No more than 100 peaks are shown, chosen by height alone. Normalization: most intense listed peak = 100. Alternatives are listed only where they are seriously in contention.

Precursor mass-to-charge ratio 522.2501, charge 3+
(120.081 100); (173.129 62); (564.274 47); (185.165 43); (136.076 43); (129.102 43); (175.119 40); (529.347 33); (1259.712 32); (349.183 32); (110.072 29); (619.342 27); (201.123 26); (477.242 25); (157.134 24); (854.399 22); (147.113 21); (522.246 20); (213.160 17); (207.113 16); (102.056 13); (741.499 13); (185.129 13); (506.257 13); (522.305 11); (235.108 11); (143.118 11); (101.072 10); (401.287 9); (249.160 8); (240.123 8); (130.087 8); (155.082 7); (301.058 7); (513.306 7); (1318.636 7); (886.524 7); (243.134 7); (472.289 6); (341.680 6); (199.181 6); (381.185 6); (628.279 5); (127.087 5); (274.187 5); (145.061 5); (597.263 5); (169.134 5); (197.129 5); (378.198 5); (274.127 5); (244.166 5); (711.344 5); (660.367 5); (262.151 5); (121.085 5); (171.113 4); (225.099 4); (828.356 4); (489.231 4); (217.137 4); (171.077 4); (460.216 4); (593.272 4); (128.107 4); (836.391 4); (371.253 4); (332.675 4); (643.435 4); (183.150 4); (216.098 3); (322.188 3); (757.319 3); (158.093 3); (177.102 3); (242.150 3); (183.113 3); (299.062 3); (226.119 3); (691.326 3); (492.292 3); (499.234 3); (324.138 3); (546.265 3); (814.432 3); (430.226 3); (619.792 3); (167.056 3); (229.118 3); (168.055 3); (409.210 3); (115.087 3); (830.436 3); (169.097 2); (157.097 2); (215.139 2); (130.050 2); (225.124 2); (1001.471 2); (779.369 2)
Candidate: N[Deamidated]GLSHSLSGFSQSSR
Conf.: 0.98
Other candidates: none
Formula: C64H101N21O25 | Explained intensity: 32% | Bonds covered: 7 of 14 | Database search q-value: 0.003 | Protein: NF-kappa-B-activating protein (Nkap, Q9D0F4) | Residues: 52-66
Fragment annotation: imm Q at 101.072 | imm H at 110.072 | imm F at 120.081 | imm F+i at 121.085 | a2 at 145.061 | y1-17 at 158.093 | y1 at 175.119 | y2 at 262.151 | y5-17^2 at 274.127 | y3 at 349.183 | y4-17 at 460.216 | y4 at 477.242 | y5-18 at 546.265 | y5 at 564.274 | b6 at 597.263 | y6 at 711.344 | b8-18 at 779.369 | b9-18 at 836.391 | b9 at 854.399 | b10 at 1001.471

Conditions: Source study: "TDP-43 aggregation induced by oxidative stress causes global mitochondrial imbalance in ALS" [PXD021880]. Sample organism: Mus musculus. Proteins were proteolysed with trypsin. Analysis was carried out on Q Exactive HF. Note that fragments of known charge are reported as if singly charged.